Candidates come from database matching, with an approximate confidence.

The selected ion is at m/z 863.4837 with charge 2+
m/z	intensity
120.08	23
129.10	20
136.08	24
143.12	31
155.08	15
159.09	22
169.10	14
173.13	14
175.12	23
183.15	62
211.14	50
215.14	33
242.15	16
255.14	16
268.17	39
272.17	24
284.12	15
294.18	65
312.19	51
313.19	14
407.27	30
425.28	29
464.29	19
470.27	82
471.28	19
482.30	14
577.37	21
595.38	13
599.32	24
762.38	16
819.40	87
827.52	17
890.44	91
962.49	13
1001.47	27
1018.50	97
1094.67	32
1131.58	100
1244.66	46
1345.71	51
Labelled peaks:
- imm Y, 136.08
- a2, 143.12
- y1, 175.12
- int LP-CO, 183.15
- int LP, 211.14
- int LT, 215.14
- int LQ, 242.15
- y2-NH3, 255.14
- b3, 268.17
- y2, 272.17
- int PLT-H2O, 294.18
- int PLT, 312.19
- int LPLT, 425.28
- b5-H2O, 464.29
- y4, 470.27
- b5, 482.30
- b6-H2O, 577.37
- b6, 595.38
- y5, 599.32
- y6, 762.38
- y7, 819.40
- y8, 890.44
- y9-NH3, 1001.47
- y9, 1018.50
- y10, 1131.58
- y11, 1244.66
- y12, 1345.71
Potential peptides:
  GLPLTLLQAGYEPTPR | 99%
Mods: none
Molecular formula: C79H128N20O23
Cleavages seen: 12 of 15
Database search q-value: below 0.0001
Measured neutral mass: 1724.953 Da
Order taken from the database: G1-P3, P13-T14

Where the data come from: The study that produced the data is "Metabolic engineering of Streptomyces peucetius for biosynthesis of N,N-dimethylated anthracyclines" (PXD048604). The analysed material came from Streptomyces peucetius subsp. caesius. Cleaved with trypsin. Note that the data were acquired on Q Exactive HF with HCD fragmentation.